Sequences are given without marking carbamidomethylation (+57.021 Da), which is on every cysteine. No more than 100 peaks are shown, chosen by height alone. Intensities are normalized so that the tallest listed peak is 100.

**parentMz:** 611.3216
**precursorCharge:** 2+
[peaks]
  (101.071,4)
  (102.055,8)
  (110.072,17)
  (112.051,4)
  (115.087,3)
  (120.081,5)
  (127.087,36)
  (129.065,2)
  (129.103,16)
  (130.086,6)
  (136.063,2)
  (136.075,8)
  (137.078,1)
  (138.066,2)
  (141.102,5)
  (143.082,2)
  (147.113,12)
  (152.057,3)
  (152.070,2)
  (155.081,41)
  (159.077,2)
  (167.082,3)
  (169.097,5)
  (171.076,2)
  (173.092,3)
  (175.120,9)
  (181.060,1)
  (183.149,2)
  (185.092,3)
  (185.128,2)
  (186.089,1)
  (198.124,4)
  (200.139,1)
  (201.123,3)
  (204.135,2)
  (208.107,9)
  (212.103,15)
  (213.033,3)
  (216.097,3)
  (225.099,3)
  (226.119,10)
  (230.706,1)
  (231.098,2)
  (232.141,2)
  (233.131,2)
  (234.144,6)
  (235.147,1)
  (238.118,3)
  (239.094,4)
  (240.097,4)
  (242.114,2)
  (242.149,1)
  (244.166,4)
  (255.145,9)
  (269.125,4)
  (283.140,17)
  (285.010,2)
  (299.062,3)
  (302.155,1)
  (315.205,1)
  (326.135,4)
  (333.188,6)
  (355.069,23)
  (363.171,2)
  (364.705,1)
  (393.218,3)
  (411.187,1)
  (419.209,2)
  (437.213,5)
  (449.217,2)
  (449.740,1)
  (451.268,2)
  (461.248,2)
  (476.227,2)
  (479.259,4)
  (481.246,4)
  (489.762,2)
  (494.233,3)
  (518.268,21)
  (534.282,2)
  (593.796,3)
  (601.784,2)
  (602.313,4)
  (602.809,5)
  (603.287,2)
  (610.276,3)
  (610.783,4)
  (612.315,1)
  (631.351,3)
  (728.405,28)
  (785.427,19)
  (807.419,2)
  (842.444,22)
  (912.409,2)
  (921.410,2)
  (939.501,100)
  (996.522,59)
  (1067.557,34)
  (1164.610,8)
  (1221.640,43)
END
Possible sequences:
  GPAGPGGPIGQTGR | 99%
Mods: none
Calculated monoisotopic mass: 1220.6262 Da
Precursor mass error: +2.0 ppm
Protein's organism: Danio rerio
Precursor neutral mass: 1220.629 Da
Order not fixed by the main ion series: none
Peaks accounted for: 101.071 is Imm-Q; 127.087 is a2; 129.065 is internal AG; 141.102 is internal PA-CO; 155.081 is b2; 159.077 is internal TG; 169.097 is internal PA; 175.120 is y1; 186.089 is internal GQ; 198.124 is a3; 208.107 is b3-H2O; 212.103 is internal GPG; 226.119 is b3; 232.141 is y2; 255.145 is a4; 269.125 is internal GPGG; 283.140 is b4; 333.188 is y3; 364.705 is y7++; 393.218 is y8++; 419.209 is b6-H2O; 437.213 is b6; 461.248 is y4; 476.227 is b7-H2O; 479.259 is internal PGGPIG; 489.762 is y11-H2O++; 494.233 is b7; 518.268 is y5; 534.282 is y12++; 602.313 is prec-H2O++; 602.809 is prec-NH3++; 631.351 is y6; 728.405 is y7; 785.427 is y8; 842.444 is y9; 939.501 is y10; 996.522 is y11; 1067.557 is y12; 1164.610 is y13; 1221.640 is prec

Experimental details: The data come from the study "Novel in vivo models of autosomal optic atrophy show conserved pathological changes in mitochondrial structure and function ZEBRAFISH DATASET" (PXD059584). This one is from Danio rerio. Sample conditions: material: larval heads. The enzyme used for digestion was trypsin. MS used: Q Exactive. The software merged each recognised isotope cluster into one peak at charge 1.